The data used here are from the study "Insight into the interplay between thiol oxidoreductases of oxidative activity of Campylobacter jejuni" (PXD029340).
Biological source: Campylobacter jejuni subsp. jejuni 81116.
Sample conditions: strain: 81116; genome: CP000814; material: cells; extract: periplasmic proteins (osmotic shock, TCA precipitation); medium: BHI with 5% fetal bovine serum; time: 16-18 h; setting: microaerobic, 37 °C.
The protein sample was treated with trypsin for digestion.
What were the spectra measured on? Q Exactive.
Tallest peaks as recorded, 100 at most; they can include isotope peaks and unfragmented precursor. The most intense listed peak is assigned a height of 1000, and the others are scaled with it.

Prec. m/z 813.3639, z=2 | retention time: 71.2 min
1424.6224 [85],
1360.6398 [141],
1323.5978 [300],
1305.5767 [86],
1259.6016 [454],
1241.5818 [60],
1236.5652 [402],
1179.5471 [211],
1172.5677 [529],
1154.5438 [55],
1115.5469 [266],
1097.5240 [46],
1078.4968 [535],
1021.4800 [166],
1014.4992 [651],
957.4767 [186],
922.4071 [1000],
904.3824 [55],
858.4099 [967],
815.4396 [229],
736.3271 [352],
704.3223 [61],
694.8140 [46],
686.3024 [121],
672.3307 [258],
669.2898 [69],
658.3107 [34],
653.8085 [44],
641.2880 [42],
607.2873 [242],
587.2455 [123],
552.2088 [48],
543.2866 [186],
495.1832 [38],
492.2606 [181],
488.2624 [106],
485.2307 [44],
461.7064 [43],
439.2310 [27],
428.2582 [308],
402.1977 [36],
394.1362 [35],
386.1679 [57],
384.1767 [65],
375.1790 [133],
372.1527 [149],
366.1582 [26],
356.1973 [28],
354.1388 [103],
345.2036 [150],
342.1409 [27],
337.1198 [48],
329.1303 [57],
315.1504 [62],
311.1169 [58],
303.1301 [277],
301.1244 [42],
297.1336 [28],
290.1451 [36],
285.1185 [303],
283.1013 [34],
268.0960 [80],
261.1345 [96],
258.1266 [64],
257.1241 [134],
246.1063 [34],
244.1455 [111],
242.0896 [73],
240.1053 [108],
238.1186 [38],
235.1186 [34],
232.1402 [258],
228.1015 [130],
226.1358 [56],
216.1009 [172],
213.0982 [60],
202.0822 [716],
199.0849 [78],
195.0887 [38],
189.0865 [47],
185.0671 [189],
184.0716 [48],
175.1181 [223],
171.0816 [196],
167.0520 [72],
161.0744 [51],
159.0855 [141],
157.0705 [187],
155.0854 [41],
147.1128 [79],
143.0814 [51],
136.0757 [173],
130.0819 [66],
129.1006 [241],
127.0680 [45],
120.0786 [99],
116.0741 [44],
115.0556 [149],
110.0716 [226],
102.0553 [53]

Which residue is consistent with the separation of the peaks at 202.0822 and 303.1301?
Here the gap is 101.0479, a match for threonine (T) with its residue mass of 101.0477.

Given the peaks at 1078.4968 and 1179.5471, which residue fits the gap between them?
Gap: 101.0503 | Match: threonine (T) | Residue mass: 101.0477

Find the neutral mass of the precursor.
1624.713 Da; that is (m/z − 1.00728) times 2.

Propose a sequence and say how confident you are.
  SNTSGTGVWEDM(ox)IGR [0.99]

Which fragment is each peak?
imm(E) = 102.0553; y1 = 175.1181; b2-H2O = 184.0716; b2 = 202.0822; y2 = 232.1402; int TSG = 246.1063; b3-H2O = 285.1185; b3 = 303.1301; b4-H2O = 372.1527; y4-CH4SO = 428.2582; y7++ = 461.7064; y4 = 492.2606; y5-CH4SO = 543.2866; b7-H2O = 587.2455; y5 = 607.2873; y6-CH4SO = 672.3307; b8-H2O = 686.3024; b8 = 704.3223; y6 = 736.3271; y7-CH4SO = 858.4099; y7 = 922.4071; y8-CH4SO = 957.4767; y9-CH4SO = 1014.4992; y8 = 1021.4800; y9 = 1078.4968; y10-CH4SO = 1115.5469; y11-CH4SO = 1172.5677; y10 = 1179.5471; y11 = 1236.5652; y12-CH4SO = 1259.6016; y12-H2O = 1305.5767; y12 = 1323.5978; y13-CH4SO = 1360.6398

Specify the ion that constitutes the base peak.
mz=922.4071; ion=y7; description=the last 7 residues (WEDMIGR), charge 1+

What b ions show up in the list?
b2, b3 and b8.

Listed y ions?
y1, y2, y4, y5, y6, y7, y8, y9, y10, y11 and y12.